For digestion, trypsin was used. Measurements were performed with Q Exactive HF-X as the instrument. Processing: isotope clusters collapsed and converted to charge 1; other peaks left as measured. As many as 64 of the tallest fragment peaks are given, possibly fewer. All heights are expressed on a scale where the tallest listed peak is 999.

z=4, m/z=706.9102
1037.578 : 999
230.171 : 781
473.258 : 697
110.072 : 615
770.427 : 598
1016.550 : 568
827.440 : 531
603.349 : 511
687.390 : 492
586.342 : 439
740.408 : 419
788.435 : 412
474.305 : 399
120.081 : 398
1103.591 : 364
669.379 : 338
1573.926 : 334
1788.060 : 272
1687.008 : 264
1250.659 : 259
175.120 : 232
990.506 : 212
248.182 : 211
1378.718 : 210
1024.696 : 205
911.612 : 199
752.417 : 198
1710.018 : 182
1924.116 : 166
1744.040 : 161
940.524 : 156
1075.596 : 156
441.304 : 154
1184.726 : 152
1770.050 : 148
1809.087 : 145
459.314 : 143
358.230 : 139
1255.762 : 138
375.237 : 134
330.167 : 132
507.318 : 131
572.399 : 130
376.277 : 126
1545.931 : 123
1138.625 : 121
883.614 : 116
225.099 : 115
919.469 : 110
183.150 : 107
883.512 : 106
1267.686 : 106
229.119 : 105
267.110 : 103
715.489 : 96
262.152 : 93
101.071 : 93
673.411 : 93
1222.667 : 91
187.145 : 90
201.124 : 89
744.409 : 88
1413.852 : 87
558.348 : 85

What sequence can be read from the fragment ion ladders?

The 4+ precursor ion, m/z 706.9102, has neutral mass 2823.612 Da.

y fragments, read from the C-terminus, starting with one water and one proton (19.018):
y1 175.120: +156.102 = R
y2 262.152: +87.032 = S
y3 375.237: +113.085 = L/I
y4 474.305: +99.068 = V
y5 603.349: +129.044 = E
y6 740.408: +137.059 = H
y7 827.440: +87.032 = S
y8 940.524: +113.084 = L/I
y9 1037.578: +97.054 = P
y10 1138.625: +101.047 = T
y 1710.018: +571.393 = a stretch of undetermined residues
y 1809.087: +99.069 = V
y 1924.116: +115.029 = D
Last y ion to whole peptide (MH+): 900.50 = a stretch of undetermined residues

b ions in order from the N-terminus, measured from a proton (1.007):
b1 358.230: +357.223 = Q with the terminal +229.16
b2 473.258: +115.028 = D
b3 586.342: +113.084 = L/I
b4 687.390: +101.048 = T
b5 788.435: +101.045 = T
b7 1016.550: +228.115 = a gap that may be D + L/I, or E + V (this step gives no order)
b 1573.926: +557.376 = a stretch of undetermined residues
b 1687.008: +113.082 = L/I
b 1788.060: +101.052 = T

The complement of y 1924.116 lies 113.08 from b 788.435: L/I
The complement of y 1710.018 lies 458.32 from b 1573.926: a gap that may be K(+229.16) + T (this step gives no order)

These singly charged ions give only part of the sequence: [TMT6plex]-QDLTTLDV{458.32}LTPLSHEVLSR. I and L are not distinguished.

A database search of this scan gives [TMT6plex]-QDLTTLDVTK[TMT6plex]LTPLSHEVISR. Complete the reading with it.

TK[TMT6plex] accounts for the 458.32 gap (calc. 458.306).
The whole peptide comes to 2823.611 Da, against 2823.612 measured.

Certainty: near certain
Marked peaks: 175.120 y1 | 262.152 y2 | 375.237 y3 | 474.305 y4 | 603.349 y5 | 740.408 y6 | 827.440 y7 | 940.524 y8 | 1037.578 y9 | 1138.625 y10 | 1710.018 y13 | 1809.087 y14 | 1924.116 y15 | 358.230 b1 | 473.258 b2 | 586.342 b3 | 687.390 b4 | 788.435 b5 | 1016.550 b7 | 1573.926 b10 | 1687.008 b11 | 1788.060 b12 | 669.379 b4-H2O | 770.427 b5-H2O | 883.512 b6-H2O | 1770.050 b12-H2O | 558.348 a3 | 1545.931 a10 | 201.124 internal-VT | 225.099 internal-SH | 229.119 internal-DL | 267.110 internal-HE | 330.167 internal-DLT | 441.304 internal-TK[TMT6plex]-H2O | 459.314 internal-TK[TMT6plex] | 572.399 internal-TK[TMT6plex]L | 673.411 internal-DVTK[TMT6plex] | 101.071 immonium Q | 110.072 immonium H | 230.171 cleaved tag